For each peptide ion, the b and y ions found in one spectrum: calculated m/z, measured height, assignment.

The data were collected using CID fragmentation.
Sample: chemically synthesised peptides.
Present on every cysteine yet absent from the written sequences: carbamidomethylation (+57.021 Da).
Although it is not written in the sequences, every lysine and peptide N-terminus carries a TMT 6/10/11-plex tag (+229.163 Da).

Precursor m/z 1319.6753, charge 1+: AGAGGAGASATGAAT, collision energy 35
429.27 -- 0.140 <b3>,
486.29 -- 0.300 <b4>,
543.31 -- 0.050 <b5>,
614.35 -- 0.570 <b6>,
671.37 -- 0.090 <b7>,
706.34 -- 0.010 <y9>,
742.40 -- 0.170 <b8>,
829.44 -- 0.150 <b9>,
834.40 -- 0.040 <y11>,
891.42 -- 0.050 <y12>,
900.47 -- 0.410 <b10>,
962.45 -- 0.020 <y13>,
1001.52 -- 1.000 <b11>,
1019.48 -- 0.110 <y14>,
1058.54 -- 0.170 <b12>,
1129.58 -- 0.420 <b13>,
1200.62 -- 0.810 <b14>

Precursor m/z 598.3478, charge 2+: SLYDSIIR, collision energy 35
175.12 -- 0.030 <y1>,
288.20 -- 0.010 <y2>,
317.20 -- 0.050 <b1>,
401.29 -- 0.020 <y3>,
430.29 -- 0.060 <b2>,
488.32 -- 1.000 <y4>,
593.35 -- 0.010 <b3>,
708.38 -- 0.980 <b4>,
766.41 -- 0.060 <y6>,
795.41 -- 0.110 <b5>,
879.49 -- 0.060 <y7>,
908.49 -- 0.220 <b6>,
1021.58 -- 0.140 <b7>

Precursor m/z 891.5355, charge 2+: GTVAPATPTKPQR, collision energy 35
287.19 -- 0.050 <b1>,
388.24 -- 0.180 <b2>,
400.23 -- 0.060 <y3>,
487.31 -- 0.370 <b3>,
558.34 -- 0.530 <b4>,
612.87 -- 0.090 <y9 2+>,
648.39 -- 0.060 <y10 2+>,
655.40 -- 0.020 <b5>,
691.92 -- 0.060 <b10 2+>,
697.92 -- 0.020 <y11 2+>,
726.43 -- 0.100 <b6>,
748.44 -- 0.020 <y12 2+>,
757.49 -- 0.030 <y4>,
804.48 -- 0.100 <b12 2+>,
827.48 -- 0.280 <b7>,
955.59 -- 0.280 <y6>,
1025.58 -- 0.020 <b9>,
1056.64 -- 0.080 <y7>,
1127.67 -- 0.040 <y8>,
1224.73 -- 1.000 <y9>,
1295.76 -- 0.300 <y10>,
1382.84 -- 0.080 <b10>,
1394.83 -- 0.070 <y11>,
1495.88 -- 0.040 <y12>,
1607.95 -- 0.060 <b12>

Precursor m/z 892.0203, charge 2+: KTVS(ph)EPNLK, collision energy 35
376.28 -- 0.260 <y1>,
489.36 -- 0.080 <y2>,
587.43 -- 0.240 <b1>,
590.82 -- 0.010 <b6 2+>,
598.81 -- 0.040 <y8 2+>,
603.40 -- 0.060 <y3>,
647.84 -- 0.020 <b7 2+>,
688.48 -- 0.130 <b2>,
700.46 -- 1.000 <y4>,
704.39 -- 0.430 <b8 2+>,
787.54 -- 0.300 <b3>,
829.50 -- 0.810 <y5>,
954.54 -- 0.020 <b4>,
996.50 -- 0.130 <y6>,
1083.59 -- 0.230 <b5>,
1095.56 -- 0.020 <y7>,
1180.64 -- 0.020 <b6>,
1196.61 -- 0.130 <y8>,
1294.68 -- 0.040 <b7>,
1407.76 -- 0.100 <b8>

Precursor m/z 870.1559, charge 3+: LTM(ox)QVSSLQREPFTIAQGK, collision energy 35
343.25 -- 0.160 <b1>,
376.28 -- 0.320 <y1>,
433.30 -- 0.380 <y2>,
444.30 -- 0.120 <b2>,
545.83 -- 0.080 <y8 2+>,
561.36 -- 0.240 <y3>,
591.34 -- 0.040 <b3>,
610.35 -- 0.040 <y9 2+>,
632.39 -- 0.520 <y4>,
688.40 -- 0.180 <y10 2+>,
695.39 -- 0.240 <b10 2+>,
719.40 -- 0.160 <b4>,
745.48 -- 0.300 <y5>,
752.43 -- 0.220 <y11 2+>,
759.91 -- 0.300 <b11 2+>,
808.44 -- 0.260 <b12 2+>,
818.46 -- 0.180 <b5>,
846.52 -- 0.320 <y6>,
852.49 -- 1.000 <y13 2+>,
881.97 -- 0.060 <b13 2+>,
896.00 -- 0.280 <y14 2+>,
905.50 -- 0.120 <b6>,
932.50 -- 0.200 <b14 2+>,
945.54 -- 0.380 <y15 2+>,
989.04 -- 0.160 <b15 2+>,
992.53 -- 0.240 <b7>,
993.59 -- 0.160 <y7>,
1009.57 -- 0.160 <y16 2+>,
1024.56 -- 0.360 <b16 2+>,
1088.59 -- 0.260 <b17 2+>,
1090.65 -- 0.560 <y8>,
1105.61 -- 0.040 <b8>,
1117.10 -- 0.080 <b18 2+>,
1133.61 -- 0.340 <y18 2+>,
1219.69 -- 0.240 <y9>,
1233.67 -- 0.080 <b9>,
1518.81 -- 0.040 <b11>

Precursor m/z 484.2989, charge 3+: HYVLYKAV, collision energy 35
189.12 -- 0.056 <y2>,
265.65 -- 0.056 <b2 2+>,
315.18 -- 0.611 <b3 2+>,
355.23 -- 0.167 <y4 2+>,
367.23 -- 0.167 <b1>,
371.73 -- 1.000 <b4 2+>,
411.77 -- 0.555 <y5 2+>,
453.26 -- 0.389 <b5 2+>,
461.30 -- 0.056 <y6 2+>,
530.29 -- 0.222 <b2>,
546.38 -- 0.555 <y3>,
629.36 -- 0.611 <b3>,
631.89 -- 0.666 <b6 2+>,
667.41 -- 0.222 <b7 2+>,
709.44 -- 0.500 <y4>,
742.44 -- 0.278 <b4>,
822.53 -- 0.278 <y5>

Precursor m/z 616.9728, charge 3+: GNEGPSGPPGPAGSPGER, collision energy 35
229.62 -- 0.020 <y4 2+>,
287.19 -- 0.020 <b1>,
304.16 -- 0.020 <y2>,
361.18 -- 0.040 <y3>,
401.23 -- 0.060 <b2>,
458.24 -- 0.300 <y4>,
462.73 -- 0.060 <y10 2+>,
530.28 -- 0.140 <b3>,
545.27 -- 0.080 <y5>,
583.28 -- 0.040 <y13 2+>,
587.30 -- 0.240 <b4>,
602.29 -- 0.340 <y6>,
631.81 -- 0.100 <y14 2+>,
660.32 -- 0.040 <y15 2+>,
673.33 -- 0.060 <y7>,
684.35 -- 0.020 <b5>,
770.38 -- 0.500 <y8>,
771.38 -- 0.400 <b6>,
827.40 -- 0.140 <y9>,
828.40 -- 1.000 <b7>,
924.45 -- 0.260 <y10>,
925.46 -- 0.140 <b8>,
1021.51 -- 0.120 <y11>,
1022.51 -- 0.060 <b9>,
1078.53 -- 0.080 <y12>,
1079.53 -- 0.120 <b10>

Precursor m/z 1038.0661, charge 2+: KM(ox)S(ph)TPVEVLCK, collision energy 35
376.28 -- 0.170 <y1>,
536.31 -- 0.340 <y2>,
537.31 -- 0.090 <y7 2+>,
550.28 -- 0.010 <b5 2+>,
587.43 -- 0.350 <b1>,
599.82 -- 0.020 <b6 2+>,
649.39 -- 0.280 <y3>,
664.34 -- 0.010 <b7 2+>,
671.34 -- 0.040 <y9 2+>,
713.87 -- 0.040 <b8 2+>,
734.46 -- 0.130 <b2>,
748.46 -- 0.590 <y4>,
770.42 -- 0.150 <b9 2+>,
850.43 -- 0.460 <b10 2+>,
877.50 -- 0.250 <y5>,
901.46 -- 0.130 <b3>,
976.57 -- 0.520 <y6>,
1002.51 -- 0.210 <b4>,
1073.62 -- 1.000 <y7>,
1174.67 -- 0.850 <y8>,
1198.63 -- 0.090 <b6>,
1327.67 -- 0.250 <b7>,
1341.67 -- 0.100 <y9>,
1426.74 -- 0.140 <b8>,
1488.70 -- 0.040 <y10>,
1539.83 -- 0.080 <b9>,
1699.86 -- 0.070 <b10>

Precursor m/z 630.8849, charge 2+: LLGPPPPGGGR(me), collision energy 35
189.13 -- 0.010 <y1>,
229.13 -- 0.020 <y5 2+>,
303.18 -- 0.010 <y3>,
326.18 -- 0.010 <y7 2+>,
343.25 -- 0.710 <b1>,
360.20 -- 0.020 <y4>,
374.71 -- 0.040 <y8 2+>,
403.22 -- 0.030 <y9 2+>,
456.34 -- 0.710 <b2>,
457.25 -- 0.220 <y5>,
513.36 -- 1.000 <b3>,
554.30 -- 0.090 <y6>,
610.41 -- 0.240 <b4>,
651.36 -- 0.170 <y7>,
707.47 -- 0.030 <b5>,
748.41 -- 0.910 <y8>,
804.52 -- 0.010 <b6>,
805.43 -- 0.980 <y9>,
901.57 -- 0.020 <b7>,
918.52 -- 0.680 <y10>,
958.59 -- 0.030 <b8>,
1015.61 -- 0.040 <b9>,
1072.64 -- 0.100 <b10>

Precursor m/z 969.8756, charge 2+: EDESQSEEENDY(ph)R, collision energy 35
359.21 -- 0.570 <b1>,
418.15 -- 0.750 <y2>,
453.16 -- 0.040 <y6 2+>,
474.24 -- 0.730 <b2>,
517.68 -- 0.420 <y7 2+>,
533.18 -- 0.070 <y3>,
561.19 -- 0.110 <y8 2+>,
603.28 -- 0.400 <b3>,
625.22 -- 0.070 <y9 2+>,
647.22 -- 0.120 <y4>,
668.74 -- 0.020 <y10 2+>,
690.31 -- 0.160 <b4>,
733.26 -- 0.130 <y11 2+>,
776.26 -- 0.020 <y5>,
790.77 -- 0.150 <y12 2+>,
818.37 -- 0.370 <b5>,
905.40 -- 1.000 <b6>,
1034.35 -- 0.230 <y7>,
1121.38 -- 0.310 <y8>,
1163.49 -- 0.130 <b8>,
1249.44 -- 0.040 <y9>,
1292.53 -- 0.240 <b9>,
1336.47 -- 0.240 <y10>,
1406.58 -- 0.060 <b10>,
1465.51 -- 0.120 <y11>,
1521.60 -- 0.840 <b11>,
1580.54 -- 0.090 <y12>,
1764.63 -- 0.080 <b12>

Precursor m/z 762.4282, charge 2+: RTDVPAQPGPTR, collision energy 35
373.22 -- 0.020 <y3>,
386.27 -- 0.090 <b1>,
430.24 -- 0.020 <y4>,
487.32 -- 0.030 <b2>,
499.29 -- 0.020 <b7 2+>,
527.29 -- 0.100 <y5>,
547.81 -- 0.020 <b8 2+>,
576.32 -- 0.010 <b9 2+>,
602.35 -- 1.000 <b3>,
624.85 -- 0.010 <b10 2+>,
655.35 -- 0.020 <y6>,
675.37 -- 0.050 <b11 2+>,
701.41 -- 0.230 <b4>,
726.39 -- 0.090 <y7>,
823.44 -- 0.340 <y8>,
869.50 -- 0.030 <b6>,
922.51 -- 1.000 <y9>,
997.56 -- 0.140 <b7>,
1037.54 -- 0.060 <y10>,
1138.59 -- 0.100 <y11>,
1151.64 -- 0.040 <b9>,
1349.74 -- 0.040 <b11>

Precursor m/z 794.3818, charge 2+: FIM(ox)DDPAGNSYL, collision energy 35
295.17 -- 0.231 <y2>,
377.24 -- 0.154 <b1>,
382.20 -- 0.154 <y3>,
490.32 -- 0.308 <b2>,
553.26 -- 0.308 <y5>,
637.36 -- 0.231 <b3>,
721.35 -- 0.769 <y7>,
752.39 -- 0.154 <b4>,
867.41 -- 1.000 <b5>,
1035.50 -- 0.846 <b7>,
1092.52 -- 0.231 <b8>,
1098.44 -- 0.231 <y10>,
1206.57 -- 0.615 <b9>,
1293.60 -- 0.384 <b10>